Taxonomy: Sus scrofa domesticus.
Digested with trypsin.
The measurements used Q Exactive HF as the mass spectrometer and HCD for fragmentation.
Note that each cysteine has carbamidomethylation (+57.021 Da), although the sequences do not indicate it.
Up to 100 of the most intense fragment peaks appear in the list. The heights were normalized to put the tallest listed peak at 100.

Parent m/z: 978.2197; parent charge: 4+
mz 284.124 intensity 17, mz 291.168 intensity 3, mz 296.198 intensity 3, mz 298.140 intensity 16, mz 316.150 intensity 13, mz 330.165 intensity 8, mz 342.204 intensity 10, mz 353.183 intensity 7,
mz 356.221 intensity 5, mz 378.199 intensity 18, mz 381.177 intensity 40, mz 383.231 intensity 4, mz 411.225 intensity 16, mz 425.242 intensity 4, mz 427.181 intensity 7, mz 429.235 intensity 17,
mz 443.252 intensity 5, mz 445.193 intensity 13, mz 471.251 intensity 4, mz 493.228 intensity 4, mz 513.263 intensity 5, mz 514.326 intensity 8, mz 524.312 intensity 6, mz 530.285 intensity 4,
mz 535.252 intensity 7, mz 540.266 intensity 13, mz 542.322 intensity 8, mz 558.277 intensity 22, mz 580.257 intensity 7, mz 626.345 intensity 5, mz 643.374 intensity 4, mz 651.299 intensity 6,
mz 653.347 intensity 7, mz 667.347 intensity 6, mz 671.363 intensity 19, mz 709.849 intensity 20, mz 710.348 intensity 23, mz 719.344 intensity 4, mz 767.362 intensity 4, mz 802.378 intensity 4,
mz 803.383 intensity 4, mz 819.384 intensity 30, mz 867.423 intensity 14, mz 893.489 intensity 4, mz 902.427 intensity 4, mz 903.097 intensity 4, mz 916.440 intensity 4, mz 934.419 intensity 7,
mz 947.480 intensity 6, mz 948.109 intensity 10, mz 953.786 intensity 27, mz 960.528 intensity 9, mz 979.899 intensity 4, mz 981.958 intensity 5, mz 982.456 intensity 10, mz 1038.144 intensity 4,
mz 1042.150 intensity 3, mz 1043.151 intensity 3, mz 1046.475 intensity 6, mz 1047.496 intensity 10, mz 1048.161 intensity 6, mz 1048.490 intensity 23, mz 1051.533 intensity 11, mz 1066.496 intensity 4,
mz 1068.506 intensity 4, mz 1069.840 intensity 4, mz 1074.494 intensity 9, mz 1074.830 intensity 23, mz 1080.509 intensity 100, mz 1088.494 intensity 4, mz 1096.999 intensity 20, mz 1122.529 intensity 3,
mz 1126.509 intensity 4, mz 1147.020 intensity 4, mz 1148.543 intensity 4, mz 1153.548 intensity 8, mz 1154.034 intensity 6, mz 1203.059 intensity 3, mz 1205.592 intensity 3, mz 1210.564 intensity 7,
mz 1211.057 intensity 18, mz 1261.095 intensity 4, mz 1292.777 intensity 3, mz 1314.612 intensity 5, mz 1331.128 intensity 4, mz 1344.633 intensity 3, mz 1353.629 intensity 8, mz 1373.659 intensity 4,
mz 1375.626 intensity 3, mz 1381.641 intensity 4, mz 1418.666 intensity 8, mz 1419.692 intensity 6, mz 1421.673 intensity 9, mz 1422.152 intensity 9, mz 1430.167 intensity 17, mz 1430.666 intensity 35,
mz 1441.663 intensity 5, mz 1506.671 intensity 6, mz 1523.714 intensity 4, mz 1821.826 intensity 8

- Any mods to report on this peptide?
  None to report.

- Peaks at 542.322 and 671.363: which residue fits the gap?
  The gap comes to 129.041. The residue that fits is glutamate (E), residue mass 129.043.

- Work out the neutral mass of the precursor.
  3908.850 Da, which is the difference m/z − 1.00728 multiplied by 4.

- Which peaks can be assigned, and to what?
  y3 291.168, y4 378.199, y5 493.228, y6 580.257, y7 651.299, y9 819.384, y10 947.480, y14++ 709.849, y15++ 767.362, y17++ 867.423, y19++ 981.958, y20++ 1046.475, y21++ 1096.999, y22++ 1153.548, y23++ 1210.564, y24++ 1261.095, y26+++ 902.427, y27++ 1381.641, y28++ 1430.167, y28+++ 953.786, y31+++ 1048.161, y32+++ 1080.509, b3 342.204, b4 429.235, b5 542.322, b6 671.363, b10 1051.533, b12 1205.592, y13-NH3 1344.633, y21-NH3++ 1088.494, y28-NH3++ 1421.673, b4-H2O 411.225, b5-H2O 524.312, b6-H2O 653.347, a5 514.326, internal-PGE 284.124, internal-LDS-H2O 298.140, internal-LDS 316.150, internal-SLE 330.165, internal-EPPG 381.177, internal-DSLE 445.193, internal-PPGEPG 535.252, y14++ iso1 710.348, y19++ iso1 982.456, y31+++ iso1 1048.490, y23++ iso1 1211.057, y28++ iso1 1430.666

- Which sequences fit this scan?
  LLDSLEPPGEPGPSTNITENDTVDGREEKPAASDSSGK (confidence 99%)

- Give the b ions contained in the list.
  b3, b4, b5, b6, b10 and b12.

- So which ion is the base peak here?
  At m/z 1080.509: y32+++, corresponding to the last 32 residues (PPGEPGPSTNITENDTVDGREEKPAASDSSGK), charge 3+.

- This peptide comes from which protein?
  Trafficking from ER to golgi regulator (TFG, I3LNI2), residues 119 to 156; the same sequence is also encoded elsewhere (other genes: 1).

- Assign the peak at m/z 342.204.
  The peak at m/z 342.204 is the ion b3, which here means the first 3 residues (LLD), charge 1+.